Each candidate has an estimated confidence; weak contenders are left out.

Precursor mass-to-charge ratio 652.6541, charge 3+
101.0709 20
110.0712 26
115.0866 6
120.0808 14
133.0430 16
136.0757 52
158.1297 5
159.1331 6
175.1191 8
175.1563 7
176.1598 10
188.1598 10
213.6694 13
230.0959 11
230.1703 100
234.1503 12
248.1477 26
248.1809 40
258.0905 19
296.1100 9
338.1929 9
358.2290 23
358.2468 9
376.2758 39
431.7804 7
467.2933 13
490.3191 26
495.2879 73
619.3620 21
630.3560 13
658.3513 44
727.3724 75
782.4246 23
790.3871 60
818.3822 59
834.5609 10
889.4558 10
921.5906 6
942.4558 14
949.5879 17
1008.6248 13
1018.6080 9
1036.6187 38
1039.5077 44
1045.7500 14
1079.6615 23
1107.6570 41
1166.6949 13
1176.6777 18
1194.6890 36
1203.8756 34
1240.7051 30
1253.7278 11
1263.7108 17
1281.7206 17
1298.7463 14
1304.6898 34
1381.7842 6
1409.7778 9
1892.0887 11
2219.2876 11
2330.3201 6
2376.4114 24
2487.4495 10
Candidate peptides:
* [TMT6plex]-GAHYC[Carbamidomethyl]VPC[Carbamidomethyl]YENK[TMT6plex]: 0.99
Elemental formula: C80[13C]8H132N20[15N]2O24S2; Mass error: -1.6 ppm; Bonds covered: 10 of 11; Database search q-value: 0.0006; From protein: Four and a half LIM domains protein 3 (FHL3, Q13643); Measured neutral mass: 1954.940 Da; Residues the ladder does not order: G1-A2
Peak assignments:
110.07	imm H
133.04	imm C(cam)
136.08	imm Y
230.17	intact tag
248.15	b3 2+
358.23	b2
376.28	y1
467.29	a3
490.32	y2
495.29	b3
619.36	y3
630.36	a4
658.35	b4
782.42	y4
790.39	a5
818.38	b5
942.46	y5
1039.51	y6

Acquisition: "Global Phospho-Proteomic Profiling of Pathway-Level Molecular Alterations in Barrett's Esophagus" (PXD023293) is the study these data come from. Species of origin: Homo sapiens. Conditions of this sample: material: esophageal biopsy; multiplexed: Barrett's esophagus, paired adjacent normal and non-Barrett's control biopsies. Digestion: trypsin. These spectra were measured on Q Exactive HF-X. These are deconvoluted peaks, so an ion of higher charge, the precursor included, can appear at its 1+ m/z.